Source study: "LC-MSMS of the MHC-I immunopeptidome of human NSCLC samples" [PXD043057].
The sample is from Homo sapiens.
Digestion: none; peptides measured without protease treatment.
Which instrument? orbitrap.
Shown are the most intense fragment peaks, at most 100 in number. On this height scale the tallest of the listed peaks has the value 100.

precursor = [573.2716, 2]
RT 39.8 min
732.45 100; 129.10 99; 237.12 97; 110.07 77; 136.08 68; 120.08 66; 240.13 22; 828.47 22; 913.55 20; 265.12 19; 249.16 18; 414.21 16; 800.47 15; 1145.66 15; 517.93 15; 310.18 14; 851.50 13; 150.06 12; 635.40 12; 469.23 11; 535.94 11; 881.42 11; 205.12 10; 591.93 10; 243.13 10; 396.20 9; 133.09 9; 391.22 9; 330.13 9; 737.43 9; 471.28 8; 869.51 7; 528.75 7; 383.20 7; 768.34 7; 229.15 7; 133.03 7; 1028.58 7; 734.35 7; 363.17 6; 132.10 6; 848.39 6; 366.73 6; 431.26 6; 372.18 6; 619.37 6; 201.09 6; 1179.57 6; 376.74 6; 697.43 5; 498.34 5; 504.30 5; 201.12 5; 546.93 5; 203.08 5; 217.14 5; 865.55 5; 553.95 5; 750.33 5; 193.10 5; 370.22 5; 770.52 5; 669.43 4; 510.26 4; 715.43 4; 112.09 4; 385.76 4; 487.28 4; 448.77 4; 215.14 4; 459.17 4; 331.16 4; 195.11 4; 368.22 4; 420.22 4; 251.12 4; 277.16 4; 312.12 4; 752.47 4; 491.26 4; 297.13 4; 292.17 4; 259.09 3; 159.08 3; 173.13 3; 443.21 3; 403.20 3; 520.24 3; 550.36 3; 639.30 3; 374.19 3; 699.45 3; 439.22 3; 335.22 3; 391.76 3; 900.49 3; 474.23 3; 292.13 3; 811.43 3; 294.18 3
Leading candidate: TYIEEAEKY
Estimated probability: 0.99
Modifications: none | Elemental formula: C52H76N10O19 | Calculated monoisotopic mass: 1144.5288 Da | Cleavages seen: 6 of 8 | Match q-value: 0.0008 | Protein: Microtubule-associated tumor suppressor 1 (MTUS1, Q9ULD2) | Protein positions: 1021-1029 | Species: Homo sapiens
Peak assignments: 310.18 y2 +KY, 439.22 y3 +E, 510.26 y4 +A, 639.30 y5 +E, 768.34 y6 +E, 881.42 y7 +I, 265.12 b2 +TY, 750.33 y6-H2O, 237.12 a2, 312.12 EEA-H2O internal, 330.13 EEA internal, 372.18 IEE internal, 443.21 IEEA internal, 459.17 EEAE internal, 136.08 Imm-Y
Likely also present: KYQAQDNFM, charge 2, m/z 572.76; its peaks: 150.06 y1, 292.17 b2, 297.13 y2, 420.22 b3, 491.26 b4, 734.35 b6, 848.39 b7